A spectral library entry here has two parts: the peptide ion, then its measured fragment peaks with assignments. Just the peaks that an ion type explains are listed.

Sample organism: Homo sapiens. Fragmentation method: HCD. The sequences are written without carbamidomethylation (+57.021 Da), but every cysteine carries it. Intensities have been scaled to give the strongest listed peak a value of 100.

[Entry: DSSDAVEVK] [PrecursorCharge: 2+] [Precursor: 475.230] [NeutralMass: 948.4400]
No.	Peak m/z	INTENSITY %	annotation
1	129.102	6	y1-H2O
2	130.086	5	y1-NH3
3	147.112	11	y1
4	175.071	72	a2
5	185.056	8	b2-H2O
6	203.066	44	b2
7	246.180	47	y2
8	272.085	8	b3-H2O
9	286.138	5	internal DAV
10	357.212	24	y3-H2O
11	375.222	23	y3
12	415.180	9	internal DAVE
13	545.332	46	y5
14	660.356	44	y6
15	747.385	100	y7
//
Certainty: strong

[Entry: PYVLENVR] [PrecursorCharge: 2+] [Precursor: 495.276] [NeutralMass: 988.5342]
No.	Peak m/z	INTENSITY %	annotation
1	136.076	21	Y immonium
2	158.093	3	y1-NH3
3	175.120	28	y1
4	233.130	100	a2
5	261.125	57	b2
6	360.193	13	b3
7	388.233	14	y3
8	517.276	21	y4
9	630.359	61	y5
10	729.429	99	y6
11	892.497	43	y7
//
Certainty: very strong